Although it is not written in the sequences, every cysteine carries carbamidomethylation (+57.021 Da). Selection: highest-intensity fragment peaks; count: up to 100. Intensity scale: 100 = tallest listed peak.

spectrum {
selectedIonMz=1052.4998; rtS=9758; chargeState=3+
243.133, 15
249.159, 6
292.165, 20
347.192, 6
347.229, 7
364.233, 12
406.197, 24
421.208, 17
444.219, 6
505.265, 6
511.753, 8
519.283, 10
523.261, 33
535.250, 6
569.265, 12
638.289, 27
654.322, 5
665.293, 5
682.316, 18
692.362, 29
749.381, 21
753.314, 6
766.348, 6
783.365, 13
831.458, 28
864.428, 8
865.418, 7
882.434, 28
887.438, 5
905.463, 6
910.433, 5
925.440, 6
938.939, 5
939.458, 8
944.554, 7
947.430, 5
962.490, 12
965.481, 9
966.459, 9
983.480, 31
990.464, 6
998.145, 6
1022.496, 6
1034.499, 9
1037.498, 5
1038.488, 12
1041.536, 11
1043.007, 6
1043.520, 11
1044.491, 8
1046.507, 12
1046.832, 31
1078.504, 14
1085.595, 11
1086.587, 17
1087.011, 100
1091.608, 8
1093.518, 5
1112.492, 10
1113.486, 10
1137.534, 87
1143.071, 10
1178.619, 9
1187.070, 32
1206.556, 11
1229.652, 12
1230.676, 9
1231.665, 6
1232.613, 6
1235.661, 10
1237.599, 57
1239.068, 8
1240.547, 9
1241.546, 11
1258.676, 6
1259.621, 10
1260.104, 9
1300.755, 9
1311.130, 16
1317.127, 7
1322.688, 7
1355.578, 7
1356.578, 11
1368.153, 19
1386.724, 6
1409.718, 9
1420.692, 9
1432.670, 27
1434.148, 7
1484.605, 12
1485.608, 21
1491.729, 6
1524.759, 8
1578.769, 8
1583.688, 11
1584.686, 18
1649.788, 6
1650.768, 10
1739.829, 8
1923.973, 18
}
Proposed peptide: YKENFTVTPPEIALNEGDDRIN[Deamidated]DGQYR [fairly confident]
Mods: deamidation on N22; Chemical formula: C137H207N37O49; Calculated mass: 3154.4843 Da; Precursor error: -2.1 ppm; Cleavages seen: 15 of 26; Observed mass: 3154.478 Da; Residues whose order the peaks leave open: P10-E11, I12-D18, R20-I21, G24-R27
Ions assigned: 243.133 -> internal EI; 292.165 -> b2; 421.208 -> b3; 511.753 -> y8++; 523.261 -> y4; 535.250 -> b4; 569.265 -> y9++; 638.289 -> y5; 654.322 -> a5; 665.293 -> b5-NH3; 682.316 -> b5; 753.314 -> y6; 766.348 -> b6-NH3; 783.365 -> b6; 864.428 -> b7-H2O; 865.418 -> b7-NH3; 882.434 -> b7; 925.440 -> y16++; 965.481 -> b8-H2O; 966.459 -> b8-NH3; 983.480 -> b8; 998.145 -> y26+++; 1022.496 -> y8; 1038.488 -> y18++; 1046.507 -> prec-H2O+++; 1046.832 -> prec-NH3+++; 1078.504 -> y19-NH3++; 1087.011 -> y19++; 1137.534 -> y9; 1187.070 -> y21++; 1237.599 -> y22++; 1259.621 -> b22++; 1311.130 -> y23++; 1317.127 -> b23++; 1368.153 -> y24++; 1432.670 -> y25++

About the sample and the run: The sample: organism: Synechococcus; treatment: uninfected. Cleaved with trypsin. Spectra were recorded on Q Exactive using HCD fragmentation.